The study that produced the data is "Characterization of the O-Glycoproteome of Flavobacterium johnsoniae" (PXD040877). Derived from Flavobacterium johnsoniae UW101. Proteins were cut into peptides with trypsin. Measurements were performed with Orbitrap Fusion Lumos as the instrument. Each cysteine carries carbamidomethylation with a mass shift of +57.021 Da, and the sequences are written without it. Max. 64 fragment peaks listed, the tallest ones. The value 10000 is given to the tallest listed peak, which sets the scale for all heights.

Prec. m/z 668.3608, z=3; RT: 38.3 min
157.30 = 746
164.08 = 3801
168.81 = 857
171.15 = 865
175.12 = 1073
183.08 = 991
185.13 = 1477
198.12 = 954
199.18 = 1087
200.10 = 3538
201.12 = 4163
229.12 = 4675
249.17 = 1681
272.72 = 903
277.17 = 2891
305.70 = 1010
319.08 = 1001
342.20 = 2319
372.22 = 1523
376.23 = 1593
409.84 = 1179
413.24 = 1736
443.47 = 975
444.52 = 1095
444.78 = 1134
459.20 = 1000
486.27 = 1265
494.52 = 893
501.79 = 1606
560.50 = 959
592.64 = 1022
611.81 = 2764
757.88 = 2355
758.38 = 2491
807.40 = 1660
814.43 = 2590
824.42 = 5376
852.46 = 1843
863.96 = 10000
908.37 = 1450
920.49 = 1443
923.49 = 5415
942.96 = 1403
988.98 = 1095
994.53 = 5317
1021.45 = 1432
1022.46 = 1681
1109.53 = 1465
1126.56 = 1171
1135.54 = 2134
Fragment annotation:
* 164.08 = b1+
* 175.12 = y1+
* 249.17 = a2+
* 277.17 = b2+
* 376.23 = b3+
* 501.79 = y9++
* 757.88 = y14++
* 758.38 = y14++ 13C
* 814.43 = y15++
* 863.96 = y16++
* 920.49 = y17++
Match: [Delta:H(2)C(2)]-HIVLPEGNDDRIITAASR
ID confidence: 40%
Alternative assignments: none of these (60%)
Precursor neutral mass: 2002.061 Da